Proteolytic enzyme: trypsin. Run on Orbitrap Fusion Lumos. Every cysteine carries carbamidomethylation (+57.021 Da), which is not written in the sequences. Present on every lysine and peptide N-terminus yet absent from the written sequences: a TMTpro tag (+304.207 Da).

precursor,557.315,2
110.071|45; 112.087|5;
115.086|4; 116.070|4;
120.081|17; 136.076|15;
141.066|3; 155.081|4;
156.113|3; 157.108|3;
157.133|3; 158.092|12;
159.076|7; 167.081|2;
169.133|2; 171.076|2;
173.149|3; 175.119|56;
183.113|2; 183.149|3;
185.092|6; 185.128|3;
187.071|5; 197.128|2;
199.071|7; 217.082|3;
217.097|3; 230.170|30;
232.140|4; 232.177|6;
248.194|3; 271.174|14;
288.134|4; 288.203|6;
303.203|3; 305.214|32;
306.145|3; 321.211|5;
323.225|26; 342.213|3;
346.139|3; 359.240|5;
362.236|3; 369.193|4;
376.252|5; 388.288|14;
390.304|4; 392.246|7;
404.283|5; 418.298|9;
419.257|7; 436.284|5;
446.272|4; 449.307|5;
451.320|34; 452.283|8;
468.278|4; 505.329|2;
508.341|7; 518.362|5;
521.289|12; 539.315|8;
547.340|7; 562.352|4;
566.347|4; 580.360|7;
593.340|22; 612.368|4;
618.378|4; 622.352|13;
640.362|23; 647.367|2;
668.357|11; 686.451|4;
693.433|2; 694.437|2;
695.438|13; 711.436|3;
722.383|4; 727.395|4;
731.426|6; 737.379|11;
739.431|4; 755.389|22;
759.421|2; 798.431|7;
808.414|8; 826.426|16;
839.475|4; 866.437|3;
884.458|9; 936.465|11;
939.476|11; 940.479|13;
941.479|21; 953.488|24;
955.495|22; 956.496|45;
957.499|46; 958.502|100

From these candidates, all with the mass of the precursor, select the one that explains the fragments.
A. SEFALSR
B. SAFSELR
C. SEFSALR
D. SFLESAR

C; SEFSALR.

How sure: very strong
Matched peaks:
- 175.12: y(1)
- 288.20: y(2)
- 359.24: y(3)
- 446.27: y(4)
- 593.34: y(5)
- 722.38: y(6)
- 392.25: b(1)
- 521.29: b(2)
- 668.36: b(3)
- 755.39: b(4)
- 826.43: b(5)
- 157.11: y(1)-H2O
- 158.09: y(1)-NH3
- 271.17: y(2)-NH3
- 342.21: y(3)-NH3
- 737.38: b(4)-H2O
- 808.41: b(5)-H2O
- 640.36: a(3)
- 727.40: a(4)
- 798.43: a(5)
- 288.13: internal FSA-H2O
- 306.15: internal FSA
- 112.09: immonium R-NH3
- 120.08: immonium F
- 305.21: tag ion